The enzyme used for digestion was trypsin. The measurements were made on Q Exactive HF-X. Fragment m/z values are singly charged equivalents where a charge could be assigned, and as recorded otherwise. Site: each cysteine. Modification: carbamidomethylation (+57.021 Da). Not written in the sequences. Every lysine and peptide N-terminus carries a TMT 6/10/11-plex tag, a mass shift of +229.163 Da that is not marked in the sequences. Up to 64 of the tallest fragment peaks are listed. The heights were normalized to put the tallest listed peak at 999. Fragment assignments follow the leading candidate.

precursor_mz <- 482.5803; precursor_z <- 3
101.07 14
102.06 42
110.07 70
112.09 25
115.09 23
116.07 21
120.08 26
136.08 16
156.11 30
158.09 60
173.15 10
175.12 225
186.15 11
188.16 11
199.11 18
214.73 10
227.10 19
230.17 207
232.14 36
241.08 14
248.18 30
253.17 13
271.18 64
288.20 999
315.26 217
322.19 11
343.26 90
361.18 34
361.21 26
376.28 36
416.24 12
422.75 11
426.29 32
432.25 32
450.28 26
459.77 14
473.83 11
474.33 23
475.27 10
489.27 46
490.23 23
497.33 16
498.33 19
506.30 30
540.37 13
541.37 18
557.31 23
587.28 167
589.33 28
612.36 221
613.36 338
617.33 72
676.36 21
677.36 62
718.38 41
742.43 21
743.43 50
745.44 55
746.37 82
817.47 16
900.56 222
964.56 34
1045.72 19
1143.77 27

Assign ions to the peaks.
101.07: imm. Q | 102.06: imm. E | 112.09: imm. R-NH3 | 158.09: y1-NH3 | 175.12: y1 | 230.17: tag ion | 232.14: y2 | 361.18: y3 | 361.21: b1 | 432.25: b2 | 489.27: b3 | 490.23: y4 | 587.28: y5 | 589.33: a4 | 617.33: b4 | 718.38: a5 | 746.37: b5

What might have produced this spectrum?
* MAGQEIPEEGR 99%

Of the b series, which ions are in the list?
b1, b2, b3, b4 and b5.

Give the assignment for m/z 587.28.
The annotation at m/z 587.28 is y5, which stands for the last 5 residues (PEEGR), charge 1+.

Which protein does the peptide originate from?
WW domain-binding protein 11 (WBP11, Q9Y2W2), residues 337 to 347.